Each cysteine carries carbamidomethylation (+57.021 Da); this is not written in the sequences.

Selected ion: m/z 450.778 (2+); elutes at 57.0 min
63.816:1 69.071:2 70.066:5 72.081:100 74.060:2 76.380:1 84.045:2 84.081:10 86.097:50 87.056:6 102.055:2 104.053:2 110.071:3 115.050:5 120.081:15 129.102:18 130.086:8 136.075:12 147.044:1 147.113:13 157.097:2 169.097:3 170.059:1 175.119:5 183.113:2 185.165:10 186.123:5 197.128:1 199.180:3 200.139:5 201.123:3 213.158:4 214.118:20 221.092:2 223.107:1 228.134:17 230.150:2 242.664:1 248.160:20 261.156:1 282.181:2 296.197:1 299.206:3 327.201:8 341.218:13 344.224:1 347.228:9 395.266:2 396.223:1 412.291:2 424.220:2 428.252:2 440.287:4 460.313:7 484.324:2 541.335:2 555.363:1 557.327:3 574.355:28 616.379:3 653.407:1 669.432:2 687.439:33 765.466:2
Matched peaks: 147.113 -> y1 +K | 248.160 -> y2 +T | 347.228 -> y3 +V | 460.313 -> y4 +L | 574.355 -> y5 +N | 687.439 -> y6 +L | 344.224 -> y6²⁺ | 115.050 -> b2 +GG | 214.118 -> b3 +V | 327.201 -> b4 +L | 129.102 -> y1-H2O | 130.086 -> y1-NH3 | 230.150 -> y2-H2O | 557.327 -> y5-NH3 | 669.432 -> y6-H2O | 424.220 -> b5-NH3 | 87.056 -> a2 | 186.123 -> a3 | 299.206 -> a4 | 157.097 -> GV internal | 183.113 -> VT-H2O internal | 185.165 -> VL-CO internal | 200.139 -> LN-CO internal | 201.123 -> VT internal | 213.158 -> VL internal | 228.134 -> LN internal | 341.218 -> LNL internal | 428.252 -> NLVT internal | 440.287 -> VLNL internal | 72.081 -> imm. V | 74.060 -> imm. T | 84.081 -> imm. K-NH3 | 86.097 -> imm. L/I
Top hit: GGVLNLVTK
Match probability: 0.99
PTMs: none | Protein match: FeS assembly protein SufB (sufB, D8DXH8) | Residues the ladder does not order: none

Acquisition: Derived from Segatella baroniae B14. Sample conditions: strain: B14; material: cells; medium: M2-B. Protease: trypsin. Fragmentation by HCD; spectra measured on Q Exactive HF.